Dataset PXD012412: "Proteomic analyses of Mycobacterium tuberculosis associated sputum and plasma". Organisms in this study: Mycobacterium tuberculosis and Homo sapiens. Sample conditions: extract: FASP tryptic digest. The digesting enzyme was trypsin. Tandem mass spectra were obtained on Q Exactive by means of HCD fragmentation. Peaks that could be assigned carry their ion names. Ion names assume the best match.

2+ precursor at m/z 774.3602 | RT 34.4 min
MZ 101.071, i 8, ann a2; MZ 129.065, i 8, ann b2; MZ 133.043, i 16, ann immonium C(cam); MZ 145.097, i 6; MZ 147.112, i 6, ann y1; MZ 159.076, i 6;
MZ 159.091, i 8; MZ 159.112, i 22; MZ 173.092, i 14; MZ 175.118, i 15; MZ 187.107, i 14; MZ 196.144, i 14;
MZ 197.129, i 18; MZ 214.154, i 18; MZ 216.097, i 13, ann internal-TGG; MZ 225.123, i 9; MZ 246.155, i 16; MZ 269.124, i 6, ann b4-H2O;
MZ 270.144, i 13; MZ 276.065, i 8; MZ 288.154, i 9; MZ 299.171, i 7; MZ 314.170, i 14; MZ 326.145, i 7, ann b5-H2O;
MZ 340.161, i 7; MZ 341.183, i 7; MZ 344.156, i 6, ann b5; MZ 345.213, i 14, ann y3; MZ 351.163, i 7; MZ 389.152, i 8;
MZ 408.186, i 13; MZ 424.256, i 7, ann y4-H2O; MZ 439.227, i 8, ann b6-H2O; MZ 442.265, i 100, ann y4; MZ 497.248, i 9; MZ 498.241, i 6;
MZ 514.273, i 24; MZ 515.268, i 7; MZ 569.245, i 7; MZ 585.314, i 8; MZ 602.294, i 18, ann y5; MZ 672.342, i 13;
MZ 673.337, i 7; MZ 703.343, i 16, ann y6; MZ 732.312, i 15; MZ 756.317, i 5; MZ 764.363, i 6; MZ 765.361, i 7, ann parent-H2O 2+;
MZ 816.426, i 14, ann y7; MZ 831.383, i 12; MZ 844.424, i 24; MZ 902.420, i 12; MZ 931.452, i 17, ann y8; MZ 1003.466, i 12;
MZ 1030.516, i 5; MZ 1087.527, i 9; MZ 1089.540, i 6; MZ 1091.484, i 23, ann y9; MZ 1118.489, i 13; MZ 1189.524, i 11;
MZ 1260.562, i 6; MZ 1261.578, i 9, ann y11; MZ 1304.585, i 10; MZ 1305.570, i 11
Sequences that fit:
- GATGGLC[Carbamidomethyl]DLTC[Carbamidomethyl]PPTK: 99%
PTMs: carbamidomethylation on C7 and carbamidomethylation on C11
Molecular formula: C63H106N18O23S2
Precursor error: -3.9 ppm
Share of listed intensity explained: 38%
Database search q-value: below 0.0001
Taxon: Homo sapiens
Neutral mass: 1546.706 Da
Probably mixed in: QLGC[Carbamidomethyl]GWATSAPGNAR, 2+, precursor 773.36. Ions: y1 175.118, y2 246.155, b3 299.171, y5 514.273, y7 672.342, y9 844.424, y11 1087.527, y13 1304.585